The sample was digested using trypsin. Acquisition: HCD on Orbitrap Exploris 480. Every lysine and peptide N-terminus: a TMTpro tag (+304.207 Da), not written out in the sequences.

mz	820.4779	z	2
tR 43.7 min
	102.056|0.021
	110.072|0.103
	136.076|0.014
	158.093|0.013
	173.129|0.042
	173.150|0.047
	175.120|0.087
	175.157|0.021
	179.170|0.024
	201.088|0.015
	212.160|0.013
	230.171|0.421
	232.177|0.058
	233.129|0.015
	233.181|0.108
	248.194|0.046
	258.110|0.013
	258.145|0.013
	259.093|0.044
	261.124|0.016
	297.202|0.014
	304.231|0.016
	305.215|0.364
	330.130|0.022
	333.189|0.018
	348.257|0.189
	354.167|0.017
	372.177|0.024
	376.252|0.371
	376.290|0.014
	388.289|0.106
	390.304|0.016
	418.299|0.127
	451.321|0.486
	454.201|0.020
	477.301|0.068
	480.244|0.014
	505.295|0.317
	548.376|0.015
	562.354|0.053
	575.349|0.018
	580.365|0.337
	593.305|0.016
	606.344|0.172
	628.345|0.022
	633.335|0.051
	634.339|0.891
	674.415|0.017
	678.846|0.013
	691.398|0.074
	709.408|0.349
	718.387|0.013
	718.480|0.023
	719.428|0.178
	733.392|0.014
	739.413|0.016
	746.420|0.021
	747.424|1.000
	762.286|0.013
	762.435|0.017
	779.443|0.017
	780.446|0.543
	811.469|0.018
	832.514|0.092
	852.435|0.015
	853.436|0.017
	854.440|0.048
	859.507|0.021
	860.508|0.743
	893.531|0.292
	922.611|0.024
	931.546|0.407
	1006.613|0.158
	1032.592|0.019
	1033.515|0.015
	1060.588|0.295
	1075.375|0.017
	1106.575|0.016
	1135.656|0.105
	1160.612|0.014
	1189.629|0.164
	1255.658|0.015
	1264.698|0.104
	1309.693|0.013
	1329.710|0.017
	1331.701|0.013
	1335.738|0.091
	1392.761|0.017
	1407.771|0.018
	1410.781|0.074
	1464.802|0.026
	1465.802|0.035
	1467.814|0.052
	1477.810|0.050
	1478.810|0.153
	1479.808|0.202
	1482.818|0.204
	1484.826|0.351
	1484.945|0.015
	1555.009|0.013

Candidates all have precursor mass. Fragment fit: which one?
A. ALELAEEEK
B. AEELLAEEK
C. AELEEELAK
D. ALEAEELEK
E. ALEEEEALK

B (AEELLAEEK). b and y ions matched: 8 for A, 16 for B, 8 for C, 6 for D and 6 for E.

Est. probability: 0.99
What each peak is: 102.056 = imm E, 201.088 = AE internal, 259.093 = EE internal, 305.215 = intact tag, 330.130 = AEE internal, 348.257 = a1, 354.167 = EEL-H2O internal, 372.177 = EEL internal, 376.252 = b1, 451.321 = y1, 477.301 = a2, 505.295 = b2, 562.354 = y2-H2O, 580.365 = y2, 606.344 = a3, 634.339 = b3, 691.398 = y3-H2O, 709.408 = y3, 719.428 = a4, 747.424 = b4, 762.435 = y4-H2O, 780.446 = y4, 811.469 = parent-H2O^2+, 832.514 = a5, 860.508 = b5, 893.531 = y5, 931.546 = b6, 1006.613 = y6, 1032.592 = a7, 1060.588 = b7, 1135.656 = y7, 1189.629 = b8, 1264.698 = y8